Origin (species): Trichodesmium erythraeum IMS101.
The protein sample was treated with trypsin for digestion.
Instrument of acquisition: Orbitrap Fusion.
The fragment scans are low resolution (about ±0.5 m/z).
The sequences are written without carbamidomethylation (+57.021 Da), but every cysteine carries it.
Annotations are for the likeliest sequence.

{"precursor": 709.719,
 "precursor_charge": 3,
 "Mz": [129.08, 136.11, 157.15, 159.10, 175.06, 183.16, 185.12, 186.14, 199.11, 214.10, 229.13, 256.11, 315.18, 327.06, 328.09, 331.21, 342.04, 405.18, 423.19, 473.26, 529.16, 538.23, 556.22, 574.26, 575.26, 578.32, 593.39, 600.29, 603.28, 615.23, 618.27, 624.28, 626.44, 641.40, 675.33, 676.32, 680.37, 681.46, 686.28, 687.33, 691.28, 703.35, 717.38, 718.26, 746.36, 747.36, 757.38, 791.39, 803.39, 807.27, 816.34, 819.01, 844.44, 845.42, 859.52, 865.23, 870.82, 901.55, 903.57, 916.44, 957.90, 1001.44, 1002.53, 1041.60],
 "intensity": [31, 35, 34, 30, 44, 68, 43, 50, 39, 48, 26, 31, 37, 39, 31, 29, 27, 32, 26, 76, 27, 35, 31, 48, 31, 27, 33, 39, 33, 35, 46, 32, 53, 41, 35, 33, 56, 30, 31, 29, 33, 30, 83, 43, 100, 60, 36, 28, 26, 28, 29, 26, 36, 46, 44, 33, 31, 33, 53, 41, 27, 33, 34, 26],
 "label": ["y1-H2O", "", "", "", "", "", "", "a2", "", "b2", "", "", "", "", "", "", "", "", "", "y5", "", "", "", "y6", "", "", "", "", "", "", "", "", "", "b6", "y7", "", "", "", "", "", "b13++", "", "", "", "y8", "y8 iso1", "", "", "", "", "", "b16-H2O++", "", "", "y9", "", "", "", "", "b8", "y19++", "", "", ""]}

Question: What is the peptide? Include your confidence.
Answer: NVIGQEFQPIAAIATTPTGAK
Assignment confidence: very strong
Other possibilities: none close

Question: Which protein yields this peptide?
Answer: Precorrin-3 methyltransferase (Tery_4366, Q10WL6), residues 2 to 22.